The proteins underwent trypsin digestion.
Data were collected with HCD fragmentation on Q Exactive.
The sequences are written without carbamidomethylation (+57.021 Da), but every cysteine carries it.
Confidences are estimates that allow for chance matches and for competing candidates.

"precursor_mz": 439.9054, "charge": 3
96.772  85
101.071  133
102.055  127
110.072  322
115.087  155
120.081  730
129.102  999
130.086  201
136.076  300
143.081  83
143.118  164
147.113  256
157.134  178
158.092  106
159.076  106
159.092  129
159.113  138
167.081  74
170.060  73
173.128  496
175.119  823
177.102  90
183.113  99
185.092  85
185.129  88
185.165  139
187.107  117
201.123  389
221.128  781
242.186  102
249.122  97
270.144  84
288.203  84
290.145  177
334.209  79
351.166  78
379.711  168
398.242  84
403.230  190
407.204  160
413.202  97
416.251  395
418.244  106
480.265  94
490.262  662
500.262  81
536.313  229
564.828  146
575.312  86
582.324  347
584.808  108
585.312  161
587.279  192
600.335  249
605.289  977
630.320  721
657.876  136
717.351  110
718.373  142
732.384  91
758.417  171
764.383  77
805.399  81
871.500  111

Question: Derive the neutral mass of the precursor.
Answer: The m/z less the proton mass (1.00728), all multiplied by 3, is 1316.694 Da.

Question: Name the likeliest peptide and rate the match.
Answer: KTSVPSIDSIDR (prob. 99%)

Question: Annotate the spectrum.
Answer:
158.092 y1-NH3+
175.119 y1+
290.145 y2+
398.242 b4-H2O+
403.230 y3+
413.202 int(PSID)
416.251 b4+
490.262 y4+
582.324 b6-H2O+
587.279 y5-H2O+
600.335 b6+
605.289 y5+
718.373 y6+
805.399 y7+

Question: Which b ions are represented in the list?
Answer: b4 and b6.

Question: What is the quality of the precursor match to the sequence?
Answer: A theoretical m/z of 439.9051 puts the error at +0.6 ppm.

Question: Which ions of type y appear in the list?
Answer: y1, y2, y3, y4, y5, y6 and y7.